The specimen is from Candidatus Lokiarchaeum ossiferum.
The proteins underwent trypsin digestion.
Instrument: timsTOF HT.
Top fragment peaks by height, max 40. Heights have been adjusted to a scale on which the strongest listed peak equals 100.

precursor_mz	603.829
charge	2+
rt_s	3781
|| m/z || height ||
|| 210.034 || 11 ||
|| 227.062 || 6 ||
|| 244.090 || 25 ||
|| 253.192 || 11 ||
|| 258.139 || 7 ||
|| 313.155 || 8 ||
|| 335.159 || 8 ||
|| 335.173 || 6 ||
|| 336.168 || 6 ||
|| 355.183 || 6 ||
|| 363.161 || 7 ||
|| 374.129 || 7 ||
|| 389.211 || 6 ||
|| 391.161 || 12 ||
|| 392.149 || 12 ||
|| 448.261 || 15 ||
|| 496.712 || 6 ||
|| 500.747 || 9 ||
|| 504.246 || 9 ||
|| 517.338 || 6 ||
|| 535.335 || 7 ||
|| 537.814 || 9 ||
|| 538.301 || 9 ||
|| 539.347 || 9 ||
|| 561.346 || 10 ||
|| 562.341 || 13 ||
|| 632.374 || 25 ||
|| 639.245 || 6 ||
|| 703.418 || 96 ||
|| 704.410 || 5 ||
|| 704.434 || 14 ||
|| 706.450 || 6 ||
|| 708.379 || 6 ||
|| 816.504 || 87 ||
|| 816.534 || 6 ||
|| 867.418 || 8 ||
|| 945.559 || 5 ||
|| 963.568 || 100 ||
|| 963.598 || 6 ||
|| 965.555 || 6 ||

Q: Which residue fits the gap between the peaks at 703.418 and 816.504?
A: The interval measures 113.086 and matches leucine or isoleucine (L/I), residue mass 113.084.

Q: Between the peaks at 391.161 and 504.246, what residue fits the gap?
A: The separation is 113.085, consistent with leucine or isoleucine (L/I) at residue mass 113.084.

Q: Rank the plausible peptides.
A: DQFLAALIGMK [99%]

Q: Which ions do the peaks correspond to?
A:
b2-NH3	227.062
b2	244.090
y3	335.173
a3	363.161
b3-NH3	374.129
b3	391.161
y4	448.261
b4	504.246
y10-NH3²⁺	537.814
y5	561.346
y6	632.374
y7	703.418
y8	816.504
y9	963.568